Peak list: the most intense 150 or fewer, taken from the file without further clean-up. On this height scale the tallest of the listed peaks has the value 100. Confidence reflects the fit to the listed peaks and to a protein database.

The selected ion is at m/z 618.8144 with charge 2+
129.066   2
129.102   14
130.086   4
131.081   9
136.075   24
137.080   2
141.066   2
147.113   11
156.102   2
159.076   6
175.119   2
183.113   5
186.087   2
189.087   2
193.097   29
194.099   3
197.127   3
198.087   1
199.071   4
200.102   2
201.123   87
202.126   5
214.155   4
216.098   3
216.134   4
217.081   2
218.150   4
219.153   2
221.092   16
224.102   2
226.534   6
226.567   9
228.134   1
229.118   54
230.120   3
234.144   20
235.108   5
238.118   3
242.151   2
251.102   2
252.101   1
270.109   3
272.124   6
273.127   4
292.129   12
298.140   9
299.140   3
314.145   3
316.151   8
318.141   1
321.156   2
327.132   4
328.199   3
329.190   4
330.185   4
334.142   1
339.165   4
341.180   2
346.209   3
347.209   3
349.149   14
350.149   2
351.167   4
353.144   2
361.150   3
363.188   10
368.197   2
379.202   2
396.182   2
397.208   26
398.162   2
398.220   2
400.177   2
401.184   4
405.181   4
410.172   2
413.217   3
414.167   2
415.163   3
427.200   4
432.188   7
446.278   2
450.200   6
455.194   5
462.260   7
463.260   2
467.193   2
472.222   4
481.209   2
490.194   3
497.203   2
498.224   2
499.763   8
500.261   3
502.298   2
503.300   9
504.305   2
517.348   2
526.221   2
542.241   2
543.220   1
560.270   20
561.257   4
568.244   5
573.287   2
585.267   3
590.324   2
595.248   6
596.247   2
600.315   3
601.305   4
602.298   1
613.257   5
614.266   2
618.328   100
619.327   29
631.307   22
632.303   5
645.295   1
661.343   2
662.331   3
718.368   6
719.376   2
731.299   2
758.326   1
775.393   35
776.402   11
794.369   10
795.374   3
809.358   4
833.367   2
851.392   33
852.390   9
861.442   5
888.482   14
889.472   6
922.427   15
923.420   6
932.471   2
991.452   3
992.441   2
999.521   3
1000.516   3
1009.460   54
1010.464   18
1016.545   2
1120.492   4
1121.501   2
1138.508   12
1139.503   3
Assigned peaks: y1-H2O = 129.10 | y1-NH3 = 130.09 | immonium Y = 136.08 | immonium Y 13C = 137.08 | y1 = 147.11 | int GGA = 186.09 | a2 = 193.10 | a2 13C = 194.10 | b2 = 221.09 | int IGG = 228.13 | int GGAQ = 314.15 | a3 = 321.16 | b3 = 349.15 | b3 13C = 350.15 | y3 = 363.19 | y8-H2O^2 = 379.20 | y4 = 462.26 | y4 13C = 463.26 | y10-H2O^2 = 499.76 | y10-H2O^2 13C = 500.26 | y5-NH3 = 573.29 | y5 = 590.32 | y6 = 661.34 | y7 = 718.37 | y7 13C = 719.38 | y8 = 775.39 | y8 13C = 776.40 | y9 = 888.48 | y10-NH3 = 999.52 | y10-NH3 13C = 1000.52 | y10 = 1016.55
Best hit: GYQIGGAQVSEK
Chance of being right: 95%
Competing matches: none close
PTMs: none | Calculated monoisotopic mass: 1235.6146 Da | Error: -0.3 ppm | Matched intensity: 22% | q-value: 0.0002 | Protein match: UDP-N-acetylenolpyruvoylglucosamine reductase (murB, H9UBK7) | Order not fixed by the main ion series: G1-Y2, S10-E11
Likely also present: VESAGYAYYSK/2 at m/z 619.29, with b2 = 229.12 | y2 = 234.14 | b3 = 316.15 | y3 = 397.21 | y4 = 560.27 | y5 = 631.31 | y6 = 794.37 | y7 = 851.39 | y8 = 922.43 | y9 = 1009.46 | y10 = 1138.51

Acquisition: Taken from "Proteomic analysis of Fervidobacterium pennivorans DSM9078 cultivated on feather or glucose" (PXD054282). Sample organism: Fervidobacterium pennivorans DSM 9078. Conditions of this sample: strain: DSM 9078; genome: CP003260. The digest was prepared with trypsin. Instrument: Orbitrap Exploris 480.